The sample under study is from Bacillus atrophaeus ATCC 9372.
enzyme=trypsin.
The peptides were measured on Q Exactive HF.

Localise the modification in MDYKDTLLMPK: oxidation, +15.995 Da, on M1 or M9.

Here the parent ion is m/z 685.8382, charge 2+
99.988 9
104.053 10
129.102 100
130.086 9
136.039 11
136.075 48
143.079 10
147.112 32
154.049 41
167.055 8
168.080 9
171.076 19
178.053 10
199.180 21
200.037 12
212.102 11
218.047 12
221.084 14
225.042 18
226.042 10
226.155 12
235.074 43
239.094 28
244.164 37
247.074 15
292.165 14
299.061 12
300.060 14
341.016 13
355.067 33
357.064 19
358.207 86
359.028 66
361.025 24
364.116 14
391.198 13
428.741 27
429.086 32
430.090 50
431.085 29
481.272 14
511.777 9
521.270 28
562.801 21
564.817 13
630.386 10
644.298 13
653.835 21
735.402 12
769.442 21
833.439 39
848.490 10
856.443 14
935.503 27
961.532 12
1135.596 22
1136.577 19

A modification at M9 accounts for b2 at 247.074, y9++ at 562.801 and y7 at 833.439, whereas one at M1 does not. The modification is located at M9, i.e. MDYKDTLLM[Oxidation]PK.

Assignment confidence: 0.99
Assigned peaks: M immonium (104.053), y1-H2O (129.102), y1-NH3 (130.086), Y immonium (136.075), y1 (147.112), y2-H2O (226.155), y2 (244.164), b2 (247.074), y3 (391.198), y8++ (481.272), y9++ (562.801), parent-CH4SO++ (653.835), y7-CH4SO (769.442), y7 (833.439), y8 (961.532)
Likely co-fragmented peptide: SM[Oxidation]EASLTLYPNK (2+), giving b2 (235.074), y3 (358.207), b3 (364.116), y4 (521.270), y6 (735.402), y10 (1135.596)